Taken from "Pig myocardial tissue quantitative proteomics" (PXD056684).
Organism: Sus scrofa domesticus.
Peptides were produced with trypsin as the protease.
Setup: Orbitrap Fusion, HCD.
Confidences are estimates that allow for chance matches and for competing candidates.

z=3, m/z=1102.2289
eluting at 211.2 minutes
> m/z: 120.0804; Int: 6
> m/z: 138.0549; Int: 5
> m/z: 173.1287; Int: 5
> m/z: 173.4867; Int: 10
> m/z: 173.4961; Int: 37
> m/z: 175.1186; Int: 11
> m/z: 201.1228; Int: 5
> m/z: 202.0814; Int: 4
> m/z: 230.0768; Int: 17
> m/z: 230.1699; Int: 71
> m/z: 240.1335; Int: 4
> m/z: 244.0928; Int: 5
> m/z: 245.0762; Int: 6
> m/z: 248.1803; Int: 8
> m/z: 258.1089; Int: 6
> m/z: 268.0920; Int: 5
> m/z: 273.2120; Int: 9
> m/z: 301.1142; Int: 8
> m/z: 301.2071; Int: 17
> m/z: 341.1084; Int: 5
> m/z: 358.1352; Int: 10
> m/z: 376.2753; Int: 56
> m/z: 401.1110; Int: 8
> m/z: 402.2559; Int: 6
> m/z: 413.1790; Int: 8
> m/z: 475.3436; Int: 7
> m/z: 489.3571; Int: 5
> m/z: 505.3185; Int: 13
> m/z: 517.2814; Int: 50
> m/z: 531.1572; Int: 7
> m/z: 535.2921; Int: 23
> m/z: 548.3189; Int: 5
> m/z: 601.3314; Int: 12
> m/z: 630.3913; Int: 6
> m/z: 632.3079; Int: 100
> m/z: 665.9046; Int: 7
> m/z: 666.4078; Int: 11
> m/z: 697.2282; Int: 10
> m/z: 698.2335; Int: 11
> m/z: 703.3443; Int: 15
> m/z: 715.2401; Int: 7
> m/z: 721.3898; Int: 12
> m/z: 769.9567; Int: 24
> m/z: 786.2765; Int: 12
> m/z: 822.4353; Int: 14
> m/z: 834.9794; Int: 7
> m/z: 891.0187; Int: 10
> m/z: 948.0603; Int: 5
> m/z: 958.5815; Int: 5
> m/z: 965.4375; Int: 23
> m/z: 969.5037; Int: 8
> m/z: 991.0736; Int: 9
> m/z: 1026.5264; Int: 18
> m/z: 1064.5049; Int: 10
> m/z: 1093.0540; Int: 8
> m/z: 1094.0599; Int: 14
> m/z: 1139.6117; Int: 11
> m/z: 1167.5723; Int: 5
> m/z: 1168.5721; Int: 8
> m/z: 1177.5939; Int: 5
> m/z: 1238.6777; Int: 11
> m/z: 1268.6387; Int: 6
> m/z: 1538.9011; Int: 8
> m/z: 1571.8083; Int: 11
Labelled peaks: 230.17 [cleaved tag], 769.96 [y12^2], 230.08 [b2], 601.33 [y5], 175.12 [y1], 891.02 [y14^2], 358.14 [b4], 991.07 [y16^2], 1538.90 [y12], 301.11 [b3], 120.08 [imm(F)], 958.58 [y6], 341.11 [b4-NH3], 202.08 [a2]
Best candidate: NDAGMQEC[+57.0215]FATVSILEPAAIVEK[+229.1629]PESIR
Probability correct: 0.90
Theoretical neutral mass: 3303.6682 Da
Precursor error: -1.0 ppm
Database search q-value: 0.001
Source protein: Titin (A0A480SN35)
Position in protein: 3036-3063
Neutral mass: 3303.665 Da
Order not shown by the fragments: N1-D2, M5-V12, S13-I14, L15-E16, P17-E22, P24-I27